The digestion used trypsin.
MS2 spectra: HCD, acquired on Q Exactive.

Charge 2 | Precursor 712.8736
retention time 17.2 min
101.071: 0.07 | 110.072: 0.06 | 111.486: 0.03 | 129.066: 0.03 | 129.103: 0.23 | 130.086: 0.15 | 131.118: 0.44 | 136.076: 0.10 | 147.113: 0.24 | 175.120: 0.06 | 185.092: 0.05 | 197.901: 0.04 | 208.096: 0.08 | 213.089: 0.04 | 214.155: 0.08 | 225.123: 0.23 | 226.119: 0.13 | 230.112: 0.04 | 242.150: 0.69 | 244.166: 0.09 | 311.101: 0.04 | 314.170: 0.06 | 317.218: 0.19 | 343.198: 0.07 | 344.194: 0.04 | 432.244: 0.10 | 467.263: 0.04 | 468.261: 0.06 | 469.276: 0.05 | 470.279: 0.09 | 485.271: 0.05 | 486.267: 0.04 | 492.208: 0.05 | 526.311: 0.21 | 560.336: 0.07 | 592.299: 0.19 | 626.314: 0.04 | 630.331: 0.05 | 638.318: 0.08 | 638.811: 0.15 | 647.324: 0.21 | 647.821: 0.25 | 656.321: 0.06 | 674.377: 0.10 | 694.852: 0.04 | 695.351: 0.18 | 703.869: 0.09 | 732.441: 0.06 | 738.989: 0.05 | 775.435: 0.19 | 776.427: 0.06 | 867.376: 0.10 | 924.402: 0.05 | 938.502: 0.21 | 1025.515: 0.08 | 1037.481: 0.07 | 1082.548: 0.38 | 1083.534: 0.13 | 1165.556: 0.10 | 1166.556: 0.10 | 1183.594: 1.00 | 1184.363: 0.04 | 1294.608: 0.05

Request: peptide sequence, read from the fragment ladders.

With m/z 712.8736 and charge 2+, the precursor has a neutral mass of 1423.733 Da.

y series, read from the C-terminus, starting from water plus a proton (19.018):
y1 147.113: +128.095 = K
y3 317.218: +170.105 = a gap that may be A + V, or G + L/I (this step gives no order)
y4 432.244: +115.026 = D
y5 560.336: +128.092 = K
y6 674.377: +114.041 = N
y7 775.435: +101.058 = T
y8 938.502: +163.067 = Y
y9 1025.515: +87.013 = S
y10 1082.548: +57.033 = G
y11 1183.594: +101.046 = T
End of the y ladder to MH+: 241.15 = a gap that may be L/I + Q (this step gives no order)

b ions read from the N-terminal end; the starting point is a proton (1.007):
b2 242.150: +241.143 = a gap that may be L/I + Q (this step gives no order)
b3 343.198: +101.048 = T
b? 1165.556: +822.358 = a gap of unknown composition
Delta (MH+ - H2O - last b): 241.17 = a gap that may be K + L/I (this step gives no order)

The complement of y 317.218 lies 57.03 from b 1165.556: G
The complement of y 147.113 lies 113.08 from b 1165.556: L/I

From these steps alone: [gap 241.143]TGSYTNKDGLK. L = Leu or Ile.

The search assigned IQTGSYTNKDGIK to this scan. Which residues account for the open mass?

IQ accounts for the 241.143 gap (calc. 241.143).
The peptide's calculated mass is 1423.731 Da.

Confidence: 99%
Identified fragments: 101.071 [imm. Q], 129.103 [y1-H2O], 130.086 [y1-NH3], 136.076 [imm. Y], 147.113 [y1], 214.155 [a2], 225.123 [b2-NH3], 230.112 [internal QT], 242.150 [b2], 317.218 [y3], 343.198 [b3], 344.194 [internal TNK], 432.244 [y4], 560.336 [y5], 592.299 [y11²⁺], 647.324 [y12-H2O²⁺], 647.821 [y12-NH3²⁺], 656.321 [y12²⁺], 674.377 [y6], 703.869 [parent-H2O²⁺], 775.435 [y7], 938.502 [y8], 1025.515 [y9], 1082.548 [y10], 1165.556 [b11], 1166.556 [y11-NH3], 1183.594 [y11], 1294.608 [y12-NH3]